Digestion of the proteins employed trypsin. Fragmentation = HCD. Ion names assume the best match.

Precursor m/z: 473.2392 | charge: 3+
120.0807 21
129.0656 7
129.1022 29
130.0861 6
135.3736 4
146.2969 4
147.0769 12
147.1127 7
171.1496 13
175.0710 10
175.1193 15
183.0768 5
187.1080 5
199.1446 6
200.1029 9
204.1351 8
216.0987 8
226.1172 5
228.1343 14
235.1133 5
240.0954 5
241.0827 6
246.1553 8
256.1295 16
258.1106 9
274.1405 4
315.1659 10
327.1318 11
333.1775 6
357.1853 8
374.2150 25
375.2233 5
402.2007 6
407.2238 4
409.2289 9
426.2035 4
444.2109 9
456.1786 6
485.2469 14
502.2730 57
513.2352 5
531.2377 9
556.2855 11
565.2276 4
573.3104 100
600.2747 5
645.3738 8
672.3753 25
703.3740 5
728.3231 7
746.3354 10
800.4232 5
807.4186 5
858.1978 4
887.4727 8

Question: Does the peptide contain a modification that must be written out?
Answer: None to report.

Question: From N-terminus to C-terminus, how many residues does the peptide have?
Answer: Residues: 13.

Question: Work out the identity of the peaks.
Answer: 175.1193: y1, 246.1553: y2, 374.2150: y3, 502.2730: y4, 573.3104: y5, 672.3753: y6, 800.4232: y7, 887.4727: y8, 175.0710: b2, 274.1405: b3, 402.2007: b4, 531.2377: b5, 746.3354: b7, 357.1853: y3-NH3, 485.2469: y4-NH3, 556.2855: y5-NH3, 256.1295: b3-H2O, 513.2352: b5-H2O, 728.3231: b7-H2O, 147.0769: a2, 187.1080: internal-SV, 200.1029: internal-AQ, 216.0987: internal-SQ, 228.1343: internal-VQ, 258.1106: internal-QE, 315.1659: internal-SVQ, 444.2109: internal-SVQE

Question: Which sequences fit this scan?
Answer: SSVQESQVAQQAR
Assignment confidence: almost certain, 99%